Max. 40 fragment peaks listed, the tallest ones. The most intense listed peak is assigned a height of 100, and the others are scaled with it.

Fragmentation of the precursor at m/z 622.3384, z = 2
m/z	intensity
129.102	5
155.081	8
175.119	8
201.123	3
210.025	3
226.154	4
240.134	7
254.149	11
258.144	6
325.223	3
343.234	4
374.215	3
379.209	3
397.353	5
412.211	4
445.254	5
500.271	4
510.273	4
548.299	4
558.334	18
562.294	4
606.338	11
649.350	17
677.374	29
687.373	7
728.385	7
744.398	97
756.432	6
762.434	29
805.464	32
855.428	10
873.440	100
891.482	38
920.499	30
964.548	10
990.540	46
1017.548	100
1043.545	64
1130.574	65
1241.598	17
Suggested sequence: ISGLEGELAAQR
Assignment confidence: confident
Also possible: none in contention
Chemical formula: C52H90N16O19; Calculated mass: 1242.6568 Da; Mass error: +4.4 ppm; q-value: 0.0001; Stretches of unproven order: A10-Q11
Annotation: y1 = 175.119, b2 = 201.123, b3-H2O = 240.134, b3 = 258.144, y3 = 374.215, y4 = 445.254, b5 = 500.271, y5 = 558.334, y6 = 687.373, y7 = 744.398, y8-H2O = 855.428, y8 = 873.440, y10 = 1043.545, y11 = 1130.574

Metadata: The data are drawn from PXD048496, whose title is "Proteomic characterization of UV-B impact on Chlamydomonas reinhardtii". The sample was taken from Chlamydomonas reinhardtii. Experimental condition: material: cells, membrane-enriched pellet; treatment: control (UV-B blocked); time: 16 h; medium: High Salt Medium. Proteins were proteolysed with trypsin. Instrument | Q Exactive HF.